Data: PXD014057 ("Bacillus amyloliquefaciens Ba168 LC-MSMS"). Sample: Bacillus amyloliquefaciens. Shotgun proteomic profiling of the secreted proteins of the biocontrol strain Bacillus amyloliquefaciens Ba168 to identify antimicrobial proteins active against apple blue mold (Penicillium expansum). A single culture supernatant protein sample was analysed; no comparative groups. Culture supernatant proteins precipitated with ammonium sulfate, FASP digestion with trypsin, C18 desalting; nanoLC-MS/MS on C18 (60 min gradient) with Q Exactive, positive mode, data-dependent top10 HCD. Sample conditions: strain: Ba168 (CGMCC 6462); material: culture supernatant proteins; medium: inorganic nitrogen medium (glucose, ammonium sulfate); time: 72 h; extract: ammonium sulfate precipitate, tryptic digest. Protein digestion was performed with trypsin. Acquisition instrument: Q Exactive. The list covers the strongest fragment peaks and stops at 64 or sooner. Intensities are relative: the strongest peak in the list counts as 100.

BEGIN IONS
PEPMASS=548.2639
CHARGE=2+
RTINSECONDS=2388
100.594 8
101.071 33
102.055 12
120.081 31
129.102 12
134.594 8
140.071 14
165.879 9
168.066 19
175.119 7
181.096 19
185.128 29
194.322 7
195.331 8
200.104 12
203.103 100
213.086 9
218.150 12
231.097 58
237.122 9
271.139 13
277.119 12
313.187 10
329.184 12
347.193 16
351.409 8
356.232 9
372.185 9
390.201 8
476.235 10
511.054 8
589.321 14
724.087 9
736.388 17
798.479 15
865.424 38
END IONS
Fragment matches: y2 at 218.150; y3 at 347.193; y4 at 476.235; y5 at 589.321; y6 at 736.388; y7 at 865.424; b2 at 231.097; y1-H2O at 129.102; y3-H2O at 329.184; b2-H2O at 213.086; a2 at 203.103; internal EF at 277.119; internal EFL at 390.201; E immonium at 102.055; F immonium at 120.081
Interpretation: TEEFLEEAK, 0.99
PTMs: none; Chemical formula: C48H74N10O19; Theoretical neutral mass: 1094.5132 Da; Matched intensity: 58%; Bond coverage: 6 of 8; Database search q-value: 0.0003; Measured neutral mass: 1094.513 Da; Residues the ladder does not order: T1-E2, A8-K9